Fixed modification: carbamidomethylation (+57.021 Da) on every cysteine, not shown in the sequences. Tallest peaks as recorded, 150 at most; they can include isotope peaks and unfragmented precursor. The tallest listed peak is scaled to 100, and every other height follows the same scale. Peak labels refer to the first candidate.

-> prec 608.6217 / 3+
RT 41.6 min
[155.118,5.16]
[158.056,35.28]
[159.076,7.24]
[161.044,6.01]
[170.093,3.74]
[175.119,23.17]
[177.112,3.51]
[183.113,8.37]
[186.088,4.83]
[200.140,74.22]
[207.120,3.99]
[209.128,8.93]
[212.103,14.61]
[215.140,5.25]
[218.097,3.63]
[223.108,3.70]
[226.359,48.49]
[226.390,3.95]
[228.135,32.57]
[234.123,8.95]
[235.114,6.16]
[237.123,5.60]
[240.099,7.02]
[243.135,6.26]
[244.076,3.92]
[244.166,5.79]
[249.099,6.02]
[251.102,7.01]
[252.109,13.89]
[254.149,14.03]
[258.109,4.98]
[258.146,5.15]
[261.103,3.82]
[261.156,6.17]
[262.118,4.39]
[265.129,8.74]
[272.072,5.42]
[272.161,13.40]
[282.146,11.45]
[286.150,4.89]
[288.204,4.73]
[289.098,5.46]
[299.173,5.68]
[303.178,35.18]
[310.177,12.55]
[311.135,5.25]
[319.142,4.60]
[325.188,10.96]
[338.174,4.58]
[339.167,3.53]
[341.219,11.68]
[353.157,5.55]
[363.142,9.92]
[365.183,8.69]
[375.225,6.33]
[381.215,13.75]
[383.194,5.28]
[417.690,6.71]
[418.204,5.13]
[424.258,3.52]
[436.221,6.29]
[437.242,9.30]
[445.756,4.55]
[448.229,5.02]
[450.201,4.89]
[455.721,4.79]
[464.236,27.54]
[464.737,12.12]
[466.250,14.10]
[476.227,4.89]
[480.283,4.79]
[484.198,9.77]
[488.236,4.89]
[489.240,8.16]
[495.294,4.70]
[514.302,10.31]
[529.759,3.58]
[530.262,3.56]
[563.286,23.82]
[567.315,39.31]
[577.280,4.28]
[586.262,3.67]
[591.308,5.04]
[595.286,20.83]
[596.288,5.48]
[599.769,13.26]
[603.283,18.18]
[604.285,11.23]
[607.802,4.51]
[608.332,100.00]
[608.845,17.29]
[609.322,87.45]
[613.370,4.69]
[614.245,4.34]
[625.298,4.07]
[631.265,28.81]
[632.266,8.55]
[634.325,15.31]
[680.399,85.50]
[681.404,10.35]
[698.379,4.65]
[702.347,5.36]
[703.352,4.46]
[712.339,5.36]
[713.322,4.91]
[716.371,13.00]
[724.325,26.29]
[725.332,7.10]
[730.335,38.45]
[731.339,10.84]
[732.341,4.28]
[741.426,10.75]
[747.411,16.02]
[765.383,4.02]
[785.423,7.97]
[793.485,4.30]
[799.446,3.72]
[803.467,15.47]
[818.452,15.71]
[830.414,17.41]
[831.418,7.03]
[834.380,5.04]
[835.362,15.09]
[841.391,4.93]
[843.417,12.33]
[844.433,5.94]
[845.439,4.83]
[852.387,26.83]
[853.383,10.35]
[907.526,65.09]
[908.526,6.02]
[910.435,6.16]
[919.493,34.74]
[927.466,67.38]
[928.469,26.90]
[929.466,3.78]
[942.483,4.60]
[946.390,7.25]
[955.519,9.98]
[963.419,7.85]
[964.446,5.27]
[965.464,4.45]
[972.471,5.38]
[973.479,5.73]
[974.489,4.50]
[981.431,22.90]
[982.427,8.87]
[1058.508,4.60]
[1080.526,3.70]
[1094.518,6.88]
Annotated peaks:
* 175.119 = y1
* 252.109 = b2
* 286.150 = y2-NH3
* 303.178 = y2
* 353.157 = b3
* 417.690 = y6-H2O 2+
* 448.229 = y3-H2O
* 466.250 = y3
* 484.198 = b4
* 577.280 = y4-H2O
* 595.286 = y4
* 596.288 = y4 isotope
* 614.245 = b5-NH3
* 631.265 = b5
* 632.266 = b5 isotope
* 713.322 = b6-NH3
* 724.325 = y5
* 725.332 = y5 isotope
* 730.335 = b6
* 731.339 = b6 isotope
* 732.341 = b6 2nd isotope
* 834.380 = y6-H2O
* 835.362 = y6-NH3
* 843.417 = b7
* 852.387 = y6
* 853.383 = y6 isotope
* 963.419 = y7-H2O
* 972.471 = b8
* 973.479 = b8 isotope
* 974.489 = b8 2nd isotope
* 981.431 = y7
* 982.427 = y7 isotope
* 1094.518 = y8
Potential peptides:
* NHTMFVLEQEEYQR [firm]
Modified residues: none; Precursor mass error: +6.8 ppm; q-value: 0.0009; From protein: Myosin-14 (MYH14, Q7Z406); Protein positions: 507-520; Neutral mass: 1822.843 Da

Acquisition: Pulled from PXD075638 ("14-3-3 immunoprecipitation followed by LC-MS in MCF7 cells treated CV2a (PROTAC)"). The sample under study is from Homo sapiens. Sample conditions: strain: MCF7; material: cells; extract: pan-14-3-3 immunoprecipitation. Protease for the digest: trypsin. The mass spectrometer used was Orbitrap Exploris 480, with HCD as the fragmentation method.